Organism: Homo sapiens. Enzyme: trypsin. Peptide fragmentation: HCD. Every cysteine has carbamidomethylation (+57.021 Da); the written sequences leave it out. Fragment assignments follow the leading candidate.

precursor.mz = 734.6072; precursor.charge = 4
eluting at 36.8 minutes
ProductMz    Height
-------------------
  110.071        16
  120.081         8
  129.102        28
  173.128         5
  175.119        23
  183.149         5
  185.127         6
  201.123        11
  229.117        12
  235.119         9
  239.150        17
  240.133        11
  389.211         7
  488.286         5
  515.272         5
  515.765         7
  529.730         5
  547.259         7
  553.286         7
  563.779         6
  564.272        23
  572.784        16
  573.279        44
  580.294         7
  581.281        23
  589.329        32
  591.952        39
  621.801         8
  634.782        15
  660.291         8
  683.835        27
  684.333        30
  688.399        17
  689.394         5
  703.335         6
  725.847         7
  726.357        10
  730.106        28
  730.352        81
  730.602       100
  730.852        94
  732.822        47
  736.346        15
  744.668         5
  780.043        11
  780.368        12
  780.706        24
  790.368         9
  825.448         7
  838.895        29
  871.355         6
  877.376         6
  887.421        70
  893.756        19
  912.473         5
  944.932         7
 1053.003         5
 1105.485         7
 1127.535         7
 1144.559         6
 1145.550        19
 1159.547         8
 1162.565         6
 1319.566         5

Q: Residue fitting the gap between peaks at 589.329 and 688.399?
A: The gap comes to 99.070. The residue that fits is valine (V), residue mass 99.068.

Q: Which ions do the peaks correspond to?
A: 175.119 is y1; 389.211 is y3; 488.286 is y4; 589.329 is y5; 688.399 is y6; 825.448 is y7; 912.473 is y8; 1159.547 is y10; 1319.566 is y11; 660.291 is y11(2+); 790.368 is y13(2+); 838.895 is y14(2+); 887.421 is y15(2+); 591.952 is y15(3+); 944.932 is y16(2+); 780.043 is y20(3+); 893.756 is y23(3+); 1162.565 is b10; 239.150 is b2-18; 240.133 is b2-17; 120.081 is b2-18(2+); 580.294 is b5-18; 581.281 is b5-17; 515.272 is b9-18(2+); 515.765 is b9-17(2+); 1144.559 is b10-18; 1145.550 is b10-17; 572.784 is b10-18(2+); 573.279 is b10-17(2+); 621.801 is b11-17(2+); 730.106 is p-18(4+); 730.352 is p-17(4+); 173.128 is internal VT-28; 201.123 is internal VT; 235.119 is internal HP; 110.071 is imm. H; 730.602 is p-17(4+)+i; 730.852 is p-17(4+)+2i

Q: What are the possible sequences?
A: QKGFHPHSKDPPLFCSCSHVTVVDR [very high]

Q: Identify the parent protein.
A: STAM-binding protein (STAMBP, O95630), residues 392 to 416.

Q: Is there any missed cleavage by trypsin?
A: The missed-cleavage count is 2, with no cut after K2 and K9.

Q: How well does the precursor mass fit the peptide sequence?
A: The error is -0.7 ppm, given a calculated m/z of 734.6077.